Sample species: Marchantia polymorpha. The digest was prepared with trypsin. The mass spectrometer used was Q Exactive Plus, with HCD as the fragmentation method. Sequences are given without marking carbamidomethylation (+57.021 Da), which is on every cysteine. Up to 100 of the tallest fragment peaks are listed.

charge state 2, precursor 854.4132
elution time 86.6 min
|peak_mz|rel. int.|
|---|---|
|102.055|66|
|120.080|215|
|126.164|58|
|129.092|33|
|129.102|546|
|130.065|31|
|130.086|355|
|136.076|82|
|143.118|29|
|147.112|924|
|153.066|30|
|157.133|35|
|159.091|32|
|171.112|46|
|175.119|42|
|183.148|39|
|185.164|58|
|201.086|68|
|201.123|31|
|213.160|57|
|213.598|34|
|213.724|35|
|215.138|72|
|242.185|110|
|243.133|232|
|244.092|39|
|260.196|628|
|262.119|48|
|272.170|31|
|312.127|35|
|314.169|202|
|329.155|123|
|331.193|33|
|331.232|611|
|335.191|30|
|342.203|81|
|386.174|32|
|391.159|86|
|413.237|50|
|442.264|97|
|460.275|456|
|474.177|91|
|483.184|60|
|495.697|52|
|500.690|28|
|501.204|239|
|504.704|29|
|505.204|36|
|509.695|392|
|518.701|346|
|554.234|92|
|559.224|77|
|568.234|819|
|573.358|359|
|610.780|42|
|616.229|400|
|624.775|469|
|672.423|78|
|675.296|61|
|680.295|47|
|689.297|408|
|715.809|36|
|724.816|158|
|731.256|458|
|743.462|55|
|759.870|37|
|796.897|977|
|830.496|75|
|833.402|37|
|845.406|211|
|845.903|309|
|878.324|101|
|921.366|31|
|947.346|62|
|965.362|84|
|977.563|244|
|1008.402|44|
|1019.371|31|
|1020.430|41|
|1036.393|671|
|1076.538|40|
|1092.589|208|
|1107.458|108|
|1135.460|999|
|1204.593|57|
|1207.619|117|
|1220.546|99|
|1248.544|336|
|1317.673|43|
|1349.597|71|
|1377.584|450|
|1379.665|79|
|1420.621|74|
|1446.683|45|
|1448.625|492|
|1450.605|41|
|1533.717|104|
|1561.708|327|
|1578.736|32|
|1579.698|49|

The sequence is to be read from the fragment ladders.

The precursor ion (m/z 854.4132, charge 2+) has a neutral mass of 1706.812 Da.

y ladder as read from the C-terminus, with water plus a proton (19.018) as the base:
y1 147.112: +128.094 = K
y2 260.196: +113.084 = L/I
y3 331.232: +71.036 = A
y4 460.275: +129.043 = E
y5 573.358: +113.083 = L/I
y6 672.423: +99.065 = V
y7 743.462: +71.039 = A
y8 830.496: +87.034 = S
y9 977.563: +147.067 = F
y10 1092.589: +115.026 = D
y11 1207.619: +115.030 = D
y13 1379.665: +172.046 = a mass that would fit D + G
The whole peptide (MH+) lies 328.15 above the last y ion, matching a gap, left open

b series from the N-terminal end, starting value H+ (1.007):
b? 329.155: +328.148 = a gap, left open
b? 386.174: +57.019 = G
b? 501.204: +115.030 = D
b? 616.229: +115.025 = D
b? 731.256: +115.027 = D
b? 878.324: +147.068 = F
b? 965.362: +87.038 = S
b? 1036.393: +71.031 = A
b? 1135.460: +99.067 = V
b? 1248.544: +113.084 = L/I
b? 1377.584: +129.040 = E
b? 1448.625: +71.041 = A
b? 1561.708: +113.083 = L/I
How far from the last b ion to MH+ minus water? 128.10 = K

What the steps support is <gap 328.148>GDDDFSAVLEALK; they leave the rest open. Read L as L or I.

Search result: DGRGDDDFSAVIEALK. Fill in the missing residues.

328.148: DGR, 328.150 by calculation
Whole peptide: calculated 1706.811 Da, measured 1706.812.

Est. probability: 99%
Interpreted peaks: immonium E at 102.06; immonium F at 120.08; y1-H2O+ at 129.10; y1-NH3+ at 130.09; AV-CO internal at 143.12; y1+ at 147.11; AV internal at 171.11; VI-CO internal at 185.16; EA internal at 201.09; VI internal at 213.16; IE-CO internal at 215.14; y2-H2O+ at 242.19; IE internal at 243.13; y2+ at 260.20; b3-NH3+ at 312.13; IEA internal at 314.17; b3+ at 329.16; y3+ at 331.23; VIE internal at 342.20; b4+ at 386.17; AVIE internal at 413.24; y4-H2O+ at 442.26; y4+ at 460.28; b9-H2O++ at 474.18; b9++ at 483.18; b5+ at 501.20; b10-H2O++ at 509.70; b10++ at 518.70; b11-H2O++ at 559.22; b11++ at 568.23; y5+ at 573.36; b6+ at 616.23; b12++ at 624.78; y6+ at 672.42; b13-H2O++ at 680.30; b13++ at 689.30; b14-H2O++ at 715.81; b14++ at 724.82; b7+ at 731.26; y7+ at 743.46; y14-NH3++ at 759.87; y15++ at 796.90; y8+ at 830.50; prec-H2O++ at 845.41; prec-NH3++ at 845.90; b8+ at 878.32; b9-H2O+ at 947.35; b9+ at 965.36; y9+ at 977.56; a10+ at 1008.40; b10-NH3+ at 1019.37; b10+ at 1036.39; y10+ at 1092.59; a11+ at 1107.46; b11+ at 1135.46; y11+ at 1207.62; a12+ at 1220.55; b12+ at 1248.54; a13+ at 1349.60; b13+ at 1377.58; y13+ at 1379.67; a14+ at 1420.62; b14+ at 1448.63; a15+ at 1533.72; b15+ at 1561.71